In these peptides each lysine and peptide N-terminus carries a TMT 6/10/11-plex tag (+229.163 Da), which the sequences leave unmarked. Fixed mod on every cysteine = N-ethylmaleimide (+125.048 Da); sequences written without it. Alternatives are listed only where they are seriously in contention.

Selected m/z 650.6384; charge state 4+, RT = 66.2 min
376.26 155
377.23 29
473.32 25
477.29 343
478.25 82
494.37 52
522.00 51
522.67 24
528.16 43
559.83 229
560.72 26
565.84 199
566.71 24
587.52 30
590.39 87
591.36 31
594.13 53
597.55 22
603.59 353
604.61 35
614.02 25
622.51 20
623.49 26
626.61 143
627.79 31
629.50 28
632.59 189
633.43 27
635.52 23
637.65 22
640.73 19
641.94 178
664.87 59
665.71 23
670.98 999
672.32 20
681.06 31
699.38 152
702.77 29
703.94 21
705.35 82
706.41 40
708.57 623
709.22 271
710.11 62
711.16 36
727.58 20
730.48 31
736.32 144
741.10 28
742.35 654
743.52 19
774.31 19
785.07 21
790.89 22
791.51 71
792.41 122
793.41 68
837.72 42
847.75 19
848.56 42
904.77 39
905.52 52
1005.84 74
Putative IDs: {"KNGGLGHMNITLLSDITK": "confident, 99%"}
Mods: only the fixed ones; Elemental formula: C106[13C]12H202N27[15N]3O32S; Error: +4.2 ppm; Matched intensity: 64%; Bond coverage: 8 of 17; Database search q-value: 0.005; From protein: Thioredoxin-dependent peroxide reductase, mitochondrial (Prdx3, P20108); Residues: 150-167
Ions assigned: 376.26 y1+; 377.23 y1+ 13C; 477.29 y2+; 478.25 y2+ 13C; 565.84 b12+++; 587.52 b1+; 590.39 y3+; 591.36 y3+ 13C; 603.59 b13+++; 632.59 b14+++; 670.98 b15+++; 705.35 y4+; 706.41 y4+ 13C; 708.57 b16+++; 742.35 b17+++; 791.51 b11++; 792.41 y5+; 793.41 y5+ 13C; 905.52 y6+

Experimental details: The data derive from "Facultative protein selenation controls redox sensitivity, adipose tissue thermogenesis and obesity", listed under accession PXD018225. Sampled organism(s): Mus musculus. The protease used was trypsin. Which instrument and fragmentation? LTQ Orbitrap Velos and CID. Low-resolution MS/MS; allow 0.5 m/z on fragment masses.